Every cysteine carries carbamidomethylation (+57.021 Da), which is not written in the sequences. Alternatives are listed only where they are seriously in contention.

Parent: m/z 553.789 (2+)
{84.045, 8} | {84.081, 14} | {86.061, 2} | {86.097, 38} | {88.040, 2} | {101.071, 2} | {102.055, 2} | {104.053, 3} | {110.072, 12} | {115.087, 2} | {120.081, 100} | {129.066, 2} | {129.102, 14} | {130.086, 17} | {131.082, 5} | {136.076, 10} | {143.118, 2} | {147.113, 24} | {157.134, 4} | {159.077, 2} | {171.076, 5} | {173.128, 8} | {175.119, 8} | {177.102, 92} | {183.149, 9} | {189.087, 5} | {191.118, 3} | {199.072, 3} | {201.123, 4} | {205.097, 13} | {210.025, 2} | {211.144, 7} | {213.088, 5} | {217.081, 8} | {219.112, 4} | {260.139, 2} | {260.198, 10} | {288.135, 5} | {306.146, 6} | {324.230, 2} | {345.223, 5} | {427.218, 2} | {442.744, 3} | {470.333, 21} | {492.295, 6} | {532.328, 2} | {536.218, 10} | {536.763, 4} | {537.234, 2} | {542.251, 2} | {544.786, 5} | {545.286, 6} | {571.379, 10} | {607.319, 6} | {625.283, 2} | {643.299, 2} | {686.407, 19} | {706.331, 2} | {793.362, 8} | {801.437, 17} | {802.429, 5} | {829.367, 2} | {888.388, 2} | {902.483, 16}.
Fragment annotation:
imm K-NH3	84.081
imm L/I	86.097
imm D	88.040
imm F	120.081
y1-H2O	129.102
y1-NH3	130.086
y1	147.113
a2	177.102
int PL-CO	183.149
int TD-CO	189.087
int TD-H2O	199.072
b2	205.097
int PL	211.144
int TD	217.081
y2	260.198
b3-H2O	288.135
b3	306.146
int PLI	324.230
int DTPL	427.218
y8-H2O 2+	442.744
y4	470.333
precursor-H2O 2+	544.786
precursor-H2O 2+ M+1	545.286
y5	571.379
y6	686.407
y7	801.437
b8-H2O	829.367
y8	902.483
Sequence: GFTDDTPLIK (prob. 0.99)
Formula: C50H79N11O17 | Explained intensity: 75% | Backbone bonds with an ion: 7 of 9 | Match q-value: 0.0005 | Protein's organism: Helicobacter pylori | Neutral mass: 1105.563 Da | Order not shown by the fragments: G1-F2, P7-L8

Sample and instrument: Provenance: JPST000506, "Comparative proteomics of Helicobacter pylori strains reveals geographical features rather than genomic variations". Experimental condition: organism: Helicobacter pylori. Protein digestion was performed with trypsin.